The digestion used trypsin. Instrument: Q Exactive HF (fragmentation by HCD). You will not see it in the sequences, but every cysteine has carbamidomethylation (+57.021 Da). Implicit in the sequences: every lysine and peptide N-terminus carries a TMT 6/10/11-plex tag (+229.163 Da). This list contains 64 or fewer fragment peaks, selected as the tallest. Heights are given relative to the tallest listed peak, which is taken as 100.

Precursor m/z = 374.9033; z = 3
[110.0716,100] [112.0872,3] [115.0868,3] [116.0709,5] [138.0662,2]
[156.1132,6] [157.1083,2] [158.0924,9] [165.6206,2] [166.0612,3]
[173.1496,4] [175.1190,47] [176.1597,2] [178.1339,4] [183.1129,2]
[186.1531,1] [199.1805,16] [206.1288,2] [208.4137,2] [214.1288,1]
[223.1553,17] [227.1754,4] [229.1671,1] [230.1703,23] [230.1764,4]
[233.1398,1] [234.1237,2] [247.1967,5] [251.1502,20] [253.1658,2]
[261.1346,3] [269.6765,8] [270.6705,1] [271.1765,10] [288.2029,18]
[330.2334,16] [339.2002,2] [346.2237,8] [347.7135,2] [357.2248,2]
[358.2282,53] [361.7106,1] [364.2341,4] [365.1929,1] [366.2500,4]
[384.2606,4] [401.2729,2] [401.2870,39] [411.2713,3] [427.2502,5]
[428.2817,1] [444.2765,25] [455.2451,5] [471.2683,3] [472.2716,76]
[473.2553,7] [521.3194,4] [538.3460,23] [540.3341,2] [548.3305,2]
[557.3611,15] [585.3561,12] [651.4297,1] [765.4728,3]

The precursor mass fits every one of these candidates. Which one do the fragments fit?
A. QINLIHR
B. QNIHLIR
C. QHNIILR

B = QNIHLIR. The b and y ion matches total 6 for A, 11 for B and 6 for C.

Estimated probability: 0.99
Peak identities: imm(H) 110.0716 | imm(R-NH3) 112.0872 | y1-H2O 157.1083 | y1-NH3 158.0924 | y1 175.1190 | internal LI-CO 199.1805 | internal IH-CO 223.1553 | internal LI 227.1754 | intact tag 230.1703 | internal IH 251.1502 | y4++ 269.6765 | y2-NH3 271.1765 | y2 288.2029 | a1 330.2334 | b1 358.2282 | b4++ 361.7106 | internal IHL 364.2341 | internal NIH 365.1929 | y3-NH3 384.2606 | y3 401.2870 | a2 444.2765 | b2-NH3 455.2451 | b2 472.2716 | y4-NH3 521.3194 | y4 538.3460 | a3 557.3611 | b3 585.3561 | y5 651.4297 | y6 765.4728